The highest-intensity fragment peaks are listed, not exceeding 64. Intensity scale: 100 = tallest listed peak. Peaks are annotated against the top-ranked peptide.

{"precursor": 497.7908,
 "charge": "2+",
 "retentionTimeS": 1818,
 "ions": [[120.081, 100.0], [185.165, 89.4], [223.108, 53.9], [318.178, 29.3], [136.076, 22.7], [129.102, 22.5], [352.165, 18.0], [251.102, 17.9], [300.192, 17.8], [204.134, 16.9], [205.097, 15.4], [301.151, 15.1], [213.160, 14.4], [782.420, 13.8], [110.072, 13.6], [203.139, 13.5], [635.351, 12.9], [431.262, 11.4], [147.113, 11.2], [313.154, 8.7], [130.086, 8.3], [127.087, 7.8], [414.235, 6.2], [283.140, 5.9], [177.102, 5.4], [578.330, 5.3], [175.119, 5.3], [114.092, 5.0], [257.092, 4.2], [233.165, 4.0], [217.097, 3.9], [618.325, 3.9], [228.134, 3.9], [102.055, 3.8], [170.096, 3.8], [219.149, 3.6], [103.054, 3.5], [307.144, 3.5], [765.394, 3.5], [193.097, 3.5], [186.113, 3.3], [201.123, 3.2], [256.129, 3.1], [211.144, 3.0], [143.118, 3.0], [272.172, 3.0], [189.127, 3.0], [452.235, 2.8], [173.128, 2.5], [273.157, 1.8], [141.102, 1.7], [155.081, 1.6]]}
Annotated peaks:
mz,ion
147.113,y1
204.134,y2
318.178,y3
431.262,y4
578.330,y5
635.351,y6
782.420,y7
213.160,b2
129.102,y1-18
130.086,y1-17
301.151,y3-17
414.235,y4-17
618.325,y6-17
765.394,y7-17
185.165,a2
177.102,internal-FG-28
205.097,internal-FG
228.134,internal-LN
352.165,internal-FGF
120.081,immonium F
Proposed peptides:
  LVFGFLNGK - 0.99
Modifications: none
Chemical formula: C49H75N11O11
Calculated monoisotopic mass: 993.5648 Da
Intensity explained: 63%
Bonds covered: 7 of 8
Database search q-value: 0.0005
Observed mass: 993.567 Da

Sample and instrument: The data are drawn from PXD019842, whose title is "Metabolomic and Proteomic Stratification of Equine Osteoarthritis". The sample derives from Equus caballus. Sample conditions: material: synovial fluid; extract: ProteoMiner depleted. The peptides come from proteins digested with trypsin. MS used: Q Exactive.